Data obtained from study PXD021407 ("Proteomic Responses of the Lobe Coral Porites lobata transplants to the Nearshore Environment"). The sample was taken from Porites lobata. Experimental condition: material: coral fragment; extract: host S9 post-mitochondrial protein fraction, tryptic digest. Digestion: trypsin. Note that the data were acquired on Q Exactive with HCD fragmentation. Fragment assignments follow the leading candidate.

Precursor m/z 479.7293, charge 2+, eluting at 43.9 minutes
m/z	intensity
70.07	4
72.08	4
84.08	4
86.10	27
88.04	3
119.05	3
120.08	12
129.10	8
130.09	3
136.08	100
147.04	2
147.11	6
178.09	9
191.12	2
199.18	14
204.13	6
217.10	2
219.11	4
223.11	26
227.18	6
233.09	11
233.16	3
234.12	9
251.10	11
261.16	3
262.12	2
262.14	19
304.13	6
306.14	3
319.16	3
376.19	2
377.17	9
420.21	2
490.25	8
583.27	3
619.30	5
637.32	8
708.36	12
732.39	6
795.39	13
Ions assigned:
ion	m/z
y1	147.11
y2	262.14
y3	377.17
y4	490.25
y5	637.32
y5 2+	319.16
y6	708.36
y7	795.39
b2	251.10
y1-H2O	129.10
y1-NH3	130.09
y5-H2O	619.30
b2-H2O	233.09
b3-H2O	304.13
a2	223.11
int(AF-CO)	191.12
int(AF)	219.11
int(FL-CO)	233.16
int(FL)	261.16
int(SAF)	306.14
int(FLD)	376.19
immonium K-NH3	84.08
immonium L/I	86.10
immonium D	88.04
immonium F	120.08
immonium Y	136.08
Hits: {"YSAFLDDK": "99%"}
Formula: C44H63N9O15 | Calculated monoisotopic mass: 957.4444 Da | Precursor mass error: -0.3 ppm | Backbone bonds with an ion: 7 of 7 | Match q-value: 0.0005 | Protein: Failed axon connections protein (PLOB_00025530, A0ABN8NQE3) | Observed mass: 957.444 Da | Termini: one end was not made by the enzyme | Residues whose order the peaks leave open: none